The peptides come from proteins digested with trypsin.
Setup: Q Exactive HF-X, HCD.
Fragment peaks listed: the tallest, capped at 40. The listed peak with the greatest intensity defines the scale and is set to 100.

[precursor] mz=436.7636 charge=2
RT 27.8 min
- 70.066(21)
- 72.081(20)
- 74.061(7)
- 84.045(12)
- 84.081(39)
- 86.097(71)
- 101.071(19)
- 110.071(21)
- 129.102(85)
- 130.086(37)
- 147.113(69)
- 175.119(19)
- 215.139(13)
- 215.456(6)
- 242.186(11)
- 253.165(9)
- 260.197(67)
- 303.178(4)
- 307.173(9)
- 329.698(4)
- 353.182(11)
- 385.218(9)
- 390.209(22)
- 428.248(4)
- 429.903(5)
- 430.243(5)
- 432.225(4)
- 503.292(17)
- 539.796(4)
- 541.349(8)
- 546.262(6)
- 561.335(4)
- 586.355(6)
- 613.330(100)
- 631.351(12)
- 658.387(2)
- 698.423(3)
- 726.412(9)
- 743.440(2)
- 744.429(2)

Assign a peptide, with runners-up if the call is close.
KLQENLK
P(correct): 95%
Competing matches: -

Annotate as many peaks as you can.
imm. E-H2O 84.045, imm. K-NH3 84.081, imm. L/I 86.097, imm. Q 101.071, y(1)-H2O 129.102, y(1)-NH3 130.086, y(1) 147.113, b(2) 242.186, y(2) 260.197, b(5)++ 307.173, parent-NH3++ 428.248, y(4) 503.292, b(5) 613.330, y(5) 631.351, a(6) 698.423, b(6) 726.412, y(6) 744.429

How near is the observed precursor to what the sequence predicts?
Theory gives m/z 436.7636; the error is then -0.1 ppm.

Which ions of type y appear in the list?
y1, y2, y4, y5 and y6.

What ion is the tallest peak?
You are looking at b(5) at m/z 613.330, which corresponds to the first 5 residues (KLQEN), charge 1+.